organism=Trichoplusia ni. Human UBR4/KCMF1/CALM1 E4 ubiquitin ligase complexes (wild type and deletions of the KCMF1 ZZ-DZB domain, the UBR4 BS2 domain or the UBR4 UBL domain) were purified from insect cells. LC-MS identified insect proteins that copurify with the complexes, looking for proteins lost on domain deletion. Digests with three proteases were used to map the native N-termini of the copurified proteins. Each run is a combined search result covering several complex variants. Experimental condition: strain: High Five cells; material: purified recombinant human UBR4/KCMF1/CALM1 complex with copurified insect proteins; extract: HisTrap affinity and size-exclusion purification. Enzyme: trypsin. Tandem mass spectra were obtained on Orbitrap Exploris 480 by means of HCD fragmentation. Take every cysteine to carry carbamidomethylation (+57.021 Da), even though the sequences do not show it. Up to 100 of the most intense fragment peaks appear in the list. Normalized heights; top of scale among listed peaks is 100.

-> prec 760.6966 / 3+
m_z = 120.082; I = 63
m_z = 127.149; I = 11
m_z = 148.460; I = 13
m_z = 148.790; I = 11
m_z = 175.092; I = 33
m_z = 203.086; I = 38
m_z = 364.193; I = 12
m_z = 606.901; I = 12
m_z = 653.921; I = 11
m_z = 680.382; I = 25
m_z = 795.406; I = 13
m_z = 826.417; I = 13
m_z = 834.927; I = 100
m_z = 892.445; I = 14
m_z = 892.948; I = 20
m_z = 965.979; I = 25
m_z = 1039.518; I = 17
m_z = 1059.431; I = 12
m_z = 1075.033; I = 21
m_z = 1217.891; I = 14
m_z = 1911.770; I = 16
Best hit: MAFFDPTRKEDFDFISGTR [good]
Mods: none | Error: -0.1 ppm | Share of listed intensity explained: 77% | Backbone bonds with an ion: 7 of 18 | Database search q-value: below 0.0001 | Source protein: Bifunctional 3'-phosphoadenosine 5'-phosphosulfate synthase isoform X1 (LOC113502400, A0A7E5WGC3) | Residues: 584-602 | Observed mass: 2279.068 Da | Order not fixed by the main ion series: P6-F12, F14-R19
What each peak is: 120.082 is imm F | 175.092 is a2 | 203.086 is b2 | 680.382 is y6 | 795.406 is y7 | 826.417 is y14-NH3^2 | 834.927 is y14^2 | 892.445 is y15^2 | 892.948 is y15^2 iso1 | 965.979 is y16^2 | 1039.518 is y17^2 | 1075.033 is y18^2